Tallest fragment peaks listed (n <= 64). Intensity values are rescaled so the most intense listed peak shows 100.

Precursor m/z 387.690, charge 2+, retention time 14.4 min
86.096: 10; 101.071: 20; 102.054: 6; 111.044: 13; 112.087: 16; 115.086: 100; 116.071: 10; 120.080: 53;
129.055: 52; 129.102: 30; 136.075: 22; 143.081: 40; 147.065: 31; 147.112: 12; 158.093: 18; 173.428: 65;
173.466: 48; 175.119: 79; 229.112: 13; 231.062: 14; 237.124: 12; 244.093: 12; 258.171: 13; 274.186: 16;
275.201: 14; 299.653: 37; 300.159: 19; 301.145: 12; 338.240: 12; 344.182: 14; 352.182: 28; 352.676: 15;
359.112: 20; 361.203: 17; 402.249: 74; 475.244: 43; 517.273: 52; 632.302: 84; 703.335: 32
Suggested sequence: AADDQVR (confidence 0.99)
Mods: none
Formula: C30H51N11O13
Share of listed intensity explained: 47%
Bonds covered: 6 of 6
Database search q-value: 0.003
Protein: Major outer membrane protein (HMPREF0397_1003, D5RCR8)
Protein positions: 126-132
Taxon: Fusobacterium nucleatum
Termini: one end was not made by the enzyme
Stretches of unproven order: none
Ion assignments:
101.071	immonium Q
112.087	immonium R-NH3
115.086	a2
143.081	b2
158.093	y1-NH3
175.119	y1
231.062	internal DD
244.093	internal DQ
274.186	y2
402.249	y3
517.273	y4
632.302	y5
703.335	y6

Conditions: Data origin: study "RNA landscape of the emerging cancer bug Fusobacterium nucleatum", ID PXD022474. In terms of species, the sample is from Fusobacterium nucleatum subsp. nucleatum ATCC 23726. Recorded for this sample: strain: ATCC 23726. Digested with trypsin. How were the spectra acquired? On Orbitrap Fusion, using HCD.